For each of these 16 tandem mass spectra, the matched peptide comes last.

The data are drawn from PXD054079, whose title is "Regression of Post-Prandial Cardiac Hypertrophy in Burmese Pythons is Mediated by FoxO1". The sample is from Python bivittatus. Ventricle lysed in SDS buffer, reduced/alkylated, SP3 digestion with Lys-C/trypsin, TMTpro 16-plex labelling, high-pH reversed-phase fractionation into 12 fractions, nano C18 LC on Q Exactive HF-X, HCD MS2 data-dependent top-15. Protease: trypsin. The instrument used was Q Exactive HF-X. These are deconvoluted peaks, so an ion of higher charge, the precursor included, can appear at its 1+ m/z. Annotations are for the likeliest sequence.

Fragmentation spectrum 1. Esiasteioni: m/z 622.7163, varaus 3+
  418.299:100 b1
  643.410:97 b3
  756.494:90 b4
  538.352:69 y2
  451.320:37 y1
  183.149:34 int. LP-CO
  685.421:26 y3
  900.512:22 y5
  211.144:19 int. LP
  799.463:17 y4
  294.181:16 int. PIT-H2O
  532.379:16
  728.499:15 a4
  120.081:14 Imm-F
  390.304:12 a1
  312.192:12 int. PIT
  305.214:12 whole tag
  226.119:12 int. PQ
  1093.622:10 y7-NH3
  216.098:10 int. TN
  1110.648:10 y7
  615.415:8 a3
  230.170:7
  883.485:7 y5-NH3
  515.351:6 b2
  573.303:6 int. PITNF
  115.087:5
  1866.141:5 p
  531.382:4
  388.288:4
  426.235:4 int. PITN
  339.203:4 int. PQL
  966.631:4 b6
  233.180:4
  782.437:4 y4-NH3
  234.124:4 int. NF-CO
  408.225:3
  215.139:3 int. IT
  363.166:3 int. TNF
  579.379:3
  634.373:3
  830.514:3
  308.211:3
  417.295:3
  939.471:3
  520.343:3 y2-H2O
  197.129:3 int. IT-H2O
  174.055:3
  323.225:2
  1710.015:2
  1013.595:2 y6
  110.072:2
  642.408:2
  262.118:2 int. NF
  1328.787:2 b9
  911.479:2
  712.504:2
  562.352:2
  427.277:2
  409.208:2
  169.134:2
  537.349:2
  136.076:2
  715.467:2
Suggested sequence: [+304.2071]-LPQLPITNFSK[+304.2071]
Estimated confidence: 0.99
Mods: a TMTpro tag on the N-terminus and a TMTpro tag on K11 | Molecular formula: C75[13C]14H146N16[15N]4O22 | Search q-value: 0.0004

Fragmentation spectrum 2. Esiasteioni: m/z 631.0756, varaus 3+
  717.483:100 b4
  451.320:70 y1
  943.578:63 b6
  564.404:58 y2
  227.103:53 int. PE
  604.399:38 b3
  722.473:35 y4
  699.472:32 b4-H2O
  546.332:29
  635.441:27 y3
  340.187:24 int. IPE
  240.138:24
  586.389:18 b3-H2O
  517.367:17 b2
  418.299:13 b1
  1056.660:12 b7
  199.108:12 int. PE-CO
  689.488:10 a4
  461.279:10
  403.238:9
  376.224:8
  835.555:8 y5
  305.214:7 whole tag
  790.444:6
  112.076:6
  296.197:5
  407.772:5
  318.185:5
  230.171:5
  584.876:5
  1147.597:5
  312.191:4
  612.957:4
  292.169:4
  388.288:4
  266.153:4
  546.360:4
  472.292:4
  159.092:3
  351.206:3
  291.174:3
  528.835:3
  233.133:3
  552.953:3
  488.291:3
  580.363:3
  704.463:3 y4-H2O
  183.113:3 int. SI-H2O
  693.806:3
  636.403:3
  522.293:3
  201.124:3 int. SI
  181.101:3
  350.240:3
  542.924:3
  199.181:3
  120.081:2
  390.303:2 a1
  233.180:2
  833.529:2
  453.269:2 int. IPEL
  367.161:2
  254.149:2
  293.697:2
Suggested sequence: [+304.2071]-LVSIPELLSAIK[+304.2071]
Estimated confidence: 0.99
Mods: a TMTpro tag on the N-terminus and a TMTpro tag on K12 | Molecular formula: C76[13C]14H157N15[15N]4O23 | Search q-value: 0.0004

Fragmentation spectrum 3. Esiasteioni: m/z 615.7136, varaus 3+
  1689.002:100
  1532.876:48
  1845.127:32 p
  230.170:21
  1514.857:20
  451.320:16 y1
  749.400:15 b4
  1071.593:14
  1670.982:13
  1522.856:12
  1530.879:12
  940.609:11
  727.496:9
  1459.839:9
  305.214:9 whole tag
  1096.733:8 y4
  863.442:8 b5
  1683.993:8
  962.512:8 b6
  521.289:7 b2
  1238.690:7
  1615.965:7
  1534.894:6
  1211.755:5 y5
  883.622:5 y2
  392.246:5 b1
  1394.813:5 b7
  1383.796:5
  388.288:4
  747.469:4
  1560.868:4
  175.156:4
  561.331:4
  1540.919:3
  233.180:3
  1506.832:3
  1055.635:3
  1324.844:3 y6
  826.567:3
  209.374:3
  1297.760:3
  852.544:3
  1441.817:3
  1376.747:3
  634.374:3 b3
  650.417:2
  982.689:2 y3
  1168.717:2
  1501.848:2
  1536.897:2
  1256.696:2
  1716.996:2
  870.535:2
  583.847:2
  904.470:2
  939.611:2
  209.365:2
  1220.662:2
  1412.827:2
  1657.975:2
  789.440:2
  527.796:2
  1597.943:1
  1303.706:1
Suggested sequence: [+304.2071]-SEIDNVK[+304.2071]K[+304.2071]
Estimated confidence: 0.99
Mods: a TMTpro tag on the N-terminus, a TMTpro tag on K7 and a TMTpro tag on K8 | Molecular formula: C63[13C]21H144N14[15N]6O24 | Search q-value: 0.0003

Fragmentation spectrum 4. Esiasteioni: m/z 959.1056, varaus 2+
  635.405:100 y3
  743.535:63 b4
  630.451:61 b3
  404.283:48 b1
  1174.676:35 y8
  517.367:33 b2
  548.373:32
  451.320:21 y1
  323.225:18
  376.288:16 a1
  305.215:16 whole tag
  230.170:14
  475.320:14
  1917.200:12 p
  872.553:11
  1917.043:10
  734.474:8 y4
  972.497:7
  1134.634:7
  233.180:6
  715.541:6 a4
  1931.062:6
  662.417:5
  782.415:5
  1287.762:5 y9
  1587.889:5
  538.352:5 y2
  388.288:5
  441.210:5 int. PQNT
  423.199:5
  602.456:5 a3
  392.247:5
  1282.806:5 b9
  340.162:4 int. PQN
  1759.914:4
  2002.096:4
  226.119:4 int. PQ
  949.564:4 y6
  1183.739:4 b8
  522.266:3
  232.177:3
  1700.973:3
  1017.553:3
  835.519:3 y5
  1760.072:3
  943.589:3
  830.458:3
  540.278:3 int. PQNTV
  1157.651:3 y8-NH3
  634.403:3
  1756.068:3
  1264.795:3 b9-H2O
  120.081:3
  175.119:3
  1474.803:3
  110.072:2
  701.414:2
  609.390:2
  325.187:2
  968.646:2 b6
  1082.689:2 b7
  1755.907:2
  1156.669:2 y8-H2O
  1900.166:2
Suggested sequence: [+304.2071]-VLLLPQNTVPSK[+304.2071]
Estimated confidence: 0.99
Mods: a TMTpro tag on the N-terminus and a TMTpro tag on K12 | Molecular formula: C76[13C]14H155N17[15N]4O23 | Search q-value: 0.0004

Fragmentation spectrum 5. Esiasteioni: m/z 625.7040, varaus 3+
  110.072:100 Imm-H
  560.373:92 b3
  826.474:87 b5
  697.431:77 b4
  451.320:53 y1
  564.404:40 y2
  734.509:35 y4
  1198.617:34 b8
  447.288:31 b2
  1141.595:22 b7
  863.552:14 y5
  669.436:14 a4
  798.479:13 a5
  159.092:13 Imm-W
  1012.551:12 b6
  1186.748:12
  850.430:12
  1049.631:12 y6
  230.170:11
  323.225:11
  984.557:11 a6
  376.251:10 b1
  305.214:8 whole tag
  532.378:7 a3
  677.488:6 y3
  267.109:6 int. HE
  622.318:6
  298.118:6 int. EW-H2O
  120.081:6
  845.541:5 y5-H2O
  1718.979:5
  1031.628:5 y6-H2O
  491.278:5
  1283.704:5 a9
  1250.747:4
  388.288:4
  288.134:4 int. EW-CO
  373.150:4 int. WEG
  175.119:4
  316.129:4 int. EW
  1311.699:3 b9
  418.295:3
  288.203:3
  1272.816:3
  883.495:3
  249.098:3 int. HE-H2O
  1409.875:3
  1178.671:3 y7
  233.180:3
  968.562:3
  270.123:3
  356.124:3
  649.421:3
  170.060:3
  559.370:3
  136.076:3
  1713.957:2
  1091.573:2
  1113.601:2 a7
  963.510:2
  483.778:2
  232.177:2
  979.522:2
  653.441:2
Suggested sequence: [+304.2071]-AALHEWEGLLK[+304.2071]
Estimated confidence: 0.99
Mods: a TMTpro tag on the N-terminus and a TMTpro tag on K11 | Molecular formula: C75[13C]14H141N17[15N]4O22 | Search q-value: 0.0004

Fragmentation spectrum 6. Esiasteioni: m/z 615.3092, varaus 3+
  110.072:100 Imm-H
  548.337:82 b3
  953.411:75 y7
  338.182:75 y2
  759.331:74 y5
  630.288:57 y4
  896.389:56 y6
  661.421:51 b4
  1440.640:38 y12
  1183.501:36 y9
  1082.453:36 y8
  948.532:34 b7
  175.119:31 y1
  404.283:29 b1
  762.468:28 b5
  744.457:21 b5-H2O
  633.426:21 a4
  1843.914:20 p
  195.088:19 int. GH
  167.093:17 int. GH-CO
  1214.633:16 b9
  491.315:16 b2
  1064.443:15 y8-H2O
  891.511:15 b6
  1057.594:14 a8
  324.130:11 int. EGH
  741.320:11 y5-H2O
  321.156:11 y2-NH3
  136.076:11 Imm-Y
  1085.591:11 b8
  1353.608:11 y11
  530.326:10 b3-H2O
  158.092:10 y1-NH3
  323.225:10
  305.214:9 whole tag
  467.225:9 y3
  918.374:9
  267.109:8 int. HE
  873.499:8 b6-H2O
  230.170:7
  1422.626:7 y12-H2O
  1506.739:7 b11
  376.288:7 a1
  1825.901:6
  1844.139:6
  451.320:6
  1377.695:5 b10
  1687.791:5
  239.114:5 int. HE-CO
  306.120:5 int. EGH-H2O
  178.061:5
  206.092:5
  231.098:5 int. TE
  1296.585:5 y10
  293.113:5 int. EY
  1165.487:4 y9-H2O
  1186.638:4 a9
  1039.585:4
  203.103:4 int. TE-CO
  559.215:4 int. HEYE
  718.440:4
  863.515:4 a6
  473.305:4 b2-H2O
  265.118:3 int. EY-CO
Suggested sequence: [+304.2071]-VSGLTEGHEYEYR
Estimated confidence: 0.99
Mods: a TMTpro tag on the N-terminus | Molecular formula: C75[13C]7H123N19[15N]2O27 | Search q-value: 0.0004

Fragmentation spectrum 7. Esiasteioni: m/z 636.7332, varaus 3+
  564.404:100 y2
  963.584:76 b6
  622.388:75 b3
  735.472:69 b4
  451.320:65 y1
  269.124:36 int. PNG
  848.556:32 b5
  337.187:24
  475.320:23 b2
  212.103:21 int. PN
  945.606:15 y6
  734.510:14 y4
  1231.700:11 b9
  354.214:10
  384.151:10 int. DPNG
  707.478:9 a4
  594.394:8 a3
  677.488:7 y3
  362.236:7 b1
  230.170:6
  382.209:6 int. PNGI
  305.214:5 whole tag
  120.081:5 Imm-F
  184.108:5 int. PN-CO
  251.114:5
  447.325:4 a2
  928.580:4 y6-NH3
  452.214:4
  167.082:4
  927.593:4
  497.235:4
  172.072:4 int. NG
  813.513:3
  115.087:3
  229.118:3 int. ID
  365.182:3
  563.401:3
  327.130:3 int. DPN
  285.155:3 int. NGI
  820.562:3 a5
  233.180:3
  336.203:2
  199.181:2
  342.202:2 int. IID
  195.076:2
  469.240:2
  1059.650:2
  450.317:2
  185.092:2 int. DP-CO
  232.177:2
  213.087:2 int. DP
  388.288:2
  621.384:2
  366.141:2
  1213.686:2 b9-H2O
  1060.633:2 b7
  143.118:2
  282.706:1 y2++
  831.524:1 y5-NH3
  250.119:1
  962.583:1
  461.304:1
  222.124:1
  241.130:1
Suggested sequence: [+304.2071]-GLFIIDPNGIIK[+304.2071]
Estimated confidence: 0.99
Mods: a TMTpro tag on the N-terminus and a TMTpro tag on K12 | Molecular formula: C78[13C]14H152N16[15N]4O22 | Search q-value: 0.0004

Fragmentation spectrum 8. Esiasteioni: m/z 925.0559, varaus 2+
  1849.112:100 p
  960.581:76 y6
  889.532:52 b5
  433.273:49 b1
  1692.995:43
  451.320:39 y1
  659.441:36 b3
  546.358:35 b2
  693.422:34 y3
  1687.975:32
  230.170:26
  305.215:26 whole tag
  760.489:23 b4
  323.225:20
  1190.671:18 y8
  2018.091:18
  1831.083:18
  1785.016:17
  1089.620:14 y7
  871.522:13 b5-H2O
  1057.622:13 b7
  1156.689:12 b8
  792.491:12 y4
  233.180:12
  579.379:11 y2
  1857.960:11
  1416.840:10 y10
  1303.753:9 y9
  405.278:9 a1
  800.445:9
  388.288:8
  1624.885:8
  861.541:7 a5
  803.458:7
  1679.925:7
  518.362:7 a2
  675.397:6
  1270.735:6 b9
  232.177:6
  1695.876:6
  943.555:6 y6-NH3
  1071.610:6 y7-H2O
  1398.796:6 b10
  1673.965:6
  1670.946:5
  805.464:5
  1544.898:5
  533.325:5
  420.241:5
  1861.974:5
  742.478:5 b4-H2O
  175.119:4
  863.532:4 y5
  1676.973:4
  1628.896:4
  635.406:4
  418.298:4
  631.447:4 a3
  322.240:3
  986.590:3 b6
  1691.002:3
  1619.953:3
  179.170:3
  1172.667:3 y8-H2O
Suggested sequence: [+304.2071]-QLLTEPAVNQK[+304.2071]
Estimated confidence: 0.99
Mods: a TMTpro tag on the N-terminus and a TMTpro tag on K11 | Molecular formula: C70[13C]14H143N17[15N]4O24 | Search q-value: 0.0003

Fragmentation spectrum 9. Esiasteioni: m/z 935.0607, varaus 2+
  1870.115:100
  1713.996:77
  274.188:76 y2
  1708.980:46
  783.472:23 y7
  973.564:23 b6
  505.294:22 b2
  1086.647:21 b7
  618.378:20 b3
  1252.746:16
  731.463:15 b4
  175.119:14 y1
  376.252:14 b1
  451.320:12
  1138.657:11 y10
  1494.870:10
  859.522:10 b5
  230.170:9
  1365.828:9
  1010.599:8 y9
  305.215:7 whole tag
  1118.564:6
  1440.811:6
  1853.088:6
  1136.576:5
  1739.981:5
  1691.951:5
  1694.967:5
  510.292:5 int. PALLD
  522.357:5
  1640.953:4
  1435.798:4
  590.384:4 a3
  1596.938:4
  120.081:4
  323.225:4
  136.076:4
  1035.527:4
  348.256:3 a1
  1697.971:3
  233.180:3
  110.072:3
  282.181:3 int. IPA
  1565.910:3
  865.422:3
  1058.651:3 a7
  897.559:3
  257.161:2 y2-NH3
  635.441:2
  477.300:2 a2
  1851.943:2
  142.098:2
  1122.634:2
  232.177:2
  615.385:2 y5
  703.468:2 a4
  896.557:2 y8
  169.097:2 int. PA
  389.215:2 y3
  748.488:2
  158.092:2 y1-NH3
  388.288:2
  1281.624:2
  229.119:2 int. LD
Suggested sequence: [+304.2071]-AEIIQNIPALLDVR
Estimated confidence: 0.99
Mods: a TMTpro tag on the N-terminus | Molecular formula: C78[13C]7H146N20[15N]2O24 | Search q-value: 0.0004

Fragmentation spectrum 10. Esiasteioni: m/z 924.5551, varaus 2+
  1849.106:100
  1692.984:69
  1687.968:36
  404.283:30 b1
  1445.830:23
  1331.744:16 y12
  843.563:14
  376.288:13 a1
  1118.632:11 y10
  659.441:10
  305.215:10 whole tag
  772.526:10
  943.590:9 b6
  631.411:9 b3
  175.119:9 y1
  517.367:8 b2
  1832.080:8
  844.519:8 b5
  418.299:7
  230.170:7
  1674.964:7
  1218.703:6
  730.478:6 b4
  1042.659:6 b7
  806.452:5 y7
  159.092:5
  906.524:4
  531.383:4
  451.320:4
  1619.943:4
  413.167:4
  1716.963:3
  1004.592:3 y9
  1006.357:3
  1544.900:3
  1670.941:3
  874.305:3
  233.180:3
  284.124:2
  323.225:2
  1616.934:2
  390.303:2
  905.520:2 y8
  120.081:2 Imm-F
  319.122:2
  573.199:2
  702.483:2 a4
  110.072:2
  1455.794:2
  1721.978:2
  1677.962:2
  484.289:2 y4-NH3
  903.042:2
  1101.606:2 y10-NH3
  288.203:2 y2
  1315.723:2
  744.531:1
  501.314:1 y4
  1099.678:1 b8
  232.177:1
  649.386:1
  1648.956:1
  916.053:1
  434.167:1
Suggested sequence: [+304.2071]-VINVNVVGTFNVIR
Estimated confidence: 0.99
Mods: a TMTpro tag on the N-terminus | Molecular formula: C78[13C]7H143N21[15N]2O22 | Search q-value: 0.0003

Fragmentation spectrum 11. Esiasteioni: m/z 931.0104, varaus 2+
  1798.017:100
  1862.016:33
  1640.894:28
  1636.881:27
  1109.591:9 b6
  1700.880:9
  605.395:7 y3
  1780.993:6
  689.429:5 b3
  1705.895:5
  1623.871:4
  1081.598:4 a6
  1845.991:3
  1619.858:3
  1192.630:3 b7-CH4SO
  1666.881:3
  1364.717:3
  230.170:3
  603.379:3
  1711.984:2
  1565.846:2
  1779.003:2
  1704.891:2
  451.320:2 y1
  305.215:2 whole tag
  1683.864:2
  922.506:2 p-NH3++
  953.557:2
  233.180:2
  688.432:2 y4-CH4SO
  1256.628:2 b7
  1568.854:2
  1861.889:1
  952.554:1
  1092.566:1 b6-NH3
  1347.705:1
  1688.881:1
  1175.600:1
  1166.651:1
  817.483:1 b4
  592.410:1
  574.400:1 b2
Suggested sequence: [+304.2071]-LRDQYEM[+15.9949]PGK[+304.2071]
Estimated confidence: 0.90
Mods: a TMTpro tag on the N-terminus, oxidation on M7 and a TMTpro tag on K10 | Molecular formula: C69[13C]14H135N17[15N]4O24S | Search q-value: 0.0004

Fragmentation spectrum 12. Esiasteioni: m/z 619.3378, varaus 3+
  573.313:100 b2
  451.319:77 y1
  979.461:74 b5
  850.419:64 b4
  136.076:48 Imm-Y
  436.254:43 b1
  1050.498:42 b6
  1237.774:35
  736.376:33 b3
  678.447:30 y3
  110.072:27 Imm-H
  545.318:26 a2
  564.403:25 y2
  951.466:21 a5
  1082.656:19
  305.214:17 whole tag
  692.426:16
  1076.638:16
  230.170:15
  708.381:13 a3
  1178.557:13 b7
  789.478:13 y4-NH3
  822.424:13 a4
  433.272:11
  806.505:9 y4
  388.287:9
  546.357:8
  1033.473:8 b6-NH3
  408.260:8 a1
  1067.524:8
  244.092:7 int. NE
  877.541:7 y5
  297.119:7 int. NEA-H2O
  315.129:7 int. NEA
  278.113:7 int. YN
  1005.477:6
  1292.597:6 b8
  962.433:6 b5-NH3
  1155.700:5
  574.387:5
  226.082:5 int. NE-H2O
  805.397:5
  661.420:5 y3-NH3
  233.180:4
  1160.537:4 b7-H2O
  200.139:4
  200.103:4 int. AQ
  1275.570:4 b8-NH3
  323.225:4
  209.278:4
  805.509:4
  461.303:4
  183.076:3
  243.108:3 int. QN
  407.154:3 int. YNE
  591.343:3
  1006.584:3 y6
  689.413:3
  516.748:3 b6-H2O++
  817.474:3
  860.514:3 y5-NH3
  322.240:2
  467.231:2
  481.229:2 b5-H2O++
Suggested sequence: [+304.2071]-MHYNEAQNIK[+304.2071]
Estimated confidence: 0.99
Mods: a TMTpro tag on the N-terminus and a TMTpro tag on K10 | Molecular formula: C69[13C]14H132N18[15N]4O23S | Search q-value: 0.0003

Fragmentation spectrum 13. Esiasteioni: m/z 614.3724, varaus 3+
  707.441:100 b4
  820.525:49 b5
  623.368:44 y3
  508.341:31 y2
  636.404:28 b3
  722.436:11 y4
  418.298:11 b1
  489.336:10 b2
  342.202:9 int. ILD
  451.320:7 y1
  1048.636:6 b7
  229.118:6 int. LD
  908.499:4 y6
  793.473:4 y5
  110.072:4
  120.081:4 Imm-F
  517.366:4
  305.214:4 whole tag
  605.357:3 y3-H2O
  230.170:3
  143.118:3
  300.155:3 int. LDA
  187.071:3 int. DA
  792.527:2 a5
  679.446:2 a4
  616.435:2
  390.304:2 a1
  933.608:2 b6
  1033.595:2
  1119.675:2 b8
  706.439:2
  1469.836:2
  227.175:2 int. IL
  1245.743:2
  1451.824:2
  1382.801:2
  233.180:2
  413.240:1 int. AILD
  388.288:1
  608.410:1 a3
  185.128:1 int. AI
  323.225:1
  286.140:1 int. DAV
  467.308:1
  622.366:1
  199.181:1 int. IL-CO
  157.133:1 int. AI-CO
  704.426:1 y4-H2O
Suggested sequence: [+304.2071]-IAFAILDAVDGK[+304.2071]
Estimated confidence: 0.99
Mods: a TMTpro tag on the N-terminus and a TMTpro tag on K12 | Molecular formula: C73[13C]14H143N15[15N]4O23 | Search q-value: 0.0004

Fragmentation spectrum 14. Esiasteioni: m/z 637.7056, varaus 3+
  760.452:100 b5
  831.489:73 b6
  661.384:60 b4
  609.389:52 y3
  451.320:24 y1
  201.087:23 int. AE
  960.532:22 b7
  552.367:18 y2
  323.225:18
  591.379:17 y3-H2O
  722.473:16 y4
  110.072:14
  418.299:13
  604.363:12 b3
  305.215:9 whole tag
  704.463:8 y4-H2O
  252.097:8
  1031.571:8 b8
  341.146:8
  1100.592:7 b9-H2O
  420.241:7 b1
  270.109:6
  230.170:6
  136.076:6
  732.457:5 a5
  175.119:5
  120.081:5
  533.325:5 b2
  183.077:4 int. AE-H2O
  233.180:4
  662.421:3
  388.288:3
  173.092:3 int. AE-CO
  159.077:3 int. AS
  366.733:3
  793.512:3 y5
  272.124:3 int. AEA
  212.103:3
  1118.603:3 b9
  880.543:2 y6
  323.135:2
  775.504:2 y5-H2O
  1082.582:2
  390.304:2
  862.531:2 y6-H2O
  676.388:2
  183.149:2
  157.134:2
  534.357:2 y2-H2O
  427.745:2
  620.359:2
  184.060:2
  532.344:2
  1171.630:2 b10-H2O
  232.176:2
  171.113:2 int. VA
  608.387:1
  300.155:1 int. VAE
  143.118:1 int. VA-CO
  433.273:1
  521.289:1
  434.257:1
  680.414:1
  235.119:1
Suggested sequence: [+304.2071]-DLAGVAEASALGTK[+304.2071]
Estimated confidence: 0.99
Mods: a TMTpro tag on the N-terminus and a TMTpro tag on K14 | Molecular formula: C71[13C]14H145N17[15N]4O27 | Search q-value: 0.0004

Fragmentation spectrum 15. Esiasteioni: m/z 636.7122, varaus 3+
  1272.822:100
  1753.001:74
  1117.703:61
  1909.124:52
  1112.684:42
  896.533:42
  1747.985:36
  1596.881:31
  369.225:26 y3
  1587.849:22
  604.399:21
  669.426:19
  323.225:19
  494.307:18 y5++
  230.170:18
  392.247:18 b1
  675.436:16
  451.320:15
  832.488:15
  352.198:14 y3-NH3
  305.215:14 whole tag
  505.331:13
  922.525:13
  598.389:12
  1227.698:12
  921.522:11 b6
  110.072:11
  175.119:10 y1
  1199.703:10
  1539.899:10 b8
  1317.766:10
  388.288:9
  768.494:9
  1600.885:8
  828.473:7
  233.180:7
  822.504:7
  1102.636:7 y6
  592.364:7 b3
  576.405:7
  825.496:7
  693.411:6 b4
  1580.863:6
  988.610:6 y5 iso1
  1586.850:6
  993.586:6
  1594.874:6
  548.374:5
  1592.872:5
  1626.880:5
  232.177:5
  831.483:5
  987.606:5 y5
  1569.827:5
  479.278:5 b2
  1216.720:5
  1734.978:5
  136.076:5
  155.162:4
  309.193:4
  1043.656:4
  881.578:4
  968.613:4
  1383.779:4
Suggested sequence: [+304.2071]-SSITLDWK[+304.2071]PPR
Estimated confidence: 0.90
Mods: a TMTpro tag on the N-terminus and a TMTpro tag on K8 | Molecular formula: C75[13C]14H144N18[15N]4O23 | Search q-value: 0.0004

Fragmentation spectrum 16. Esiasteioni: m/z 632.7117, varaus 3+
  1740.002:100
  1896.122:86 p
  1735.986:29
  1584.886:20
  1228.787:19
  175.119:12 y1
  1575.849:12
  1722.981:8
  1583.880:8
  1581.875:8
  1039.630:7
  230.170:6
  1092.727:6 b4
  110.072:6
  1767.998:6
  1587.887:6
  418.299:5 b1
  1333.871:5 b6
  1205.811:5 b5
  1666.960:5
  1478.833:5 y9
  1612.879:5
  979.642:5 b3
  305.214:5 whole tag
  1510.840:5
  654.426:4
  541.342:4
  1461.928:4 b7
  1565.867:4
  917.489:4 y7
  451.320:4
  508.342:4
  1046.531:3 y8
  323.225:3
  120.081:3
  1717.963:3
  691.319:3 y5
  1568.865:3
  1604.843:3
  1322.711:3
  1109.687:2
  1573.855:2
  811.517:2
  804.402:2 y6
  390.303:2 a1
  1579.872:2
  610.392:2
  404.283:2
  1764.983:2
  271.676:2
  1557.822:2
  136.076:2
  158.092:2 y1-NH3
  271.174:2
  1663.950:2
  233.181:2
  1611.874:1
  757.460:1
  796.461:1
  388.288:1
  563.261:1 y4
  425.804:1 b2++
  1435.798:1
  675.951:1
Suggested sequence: [+304.2071]-IK[+304.2071]ELLQQMER
Estimated confidence: 0.90
Mods: a TMTpro tag on the N-terminus and a TMTpro tag on K2 | Molecular formula: C71[13C]14H148N18[15N]4O23S | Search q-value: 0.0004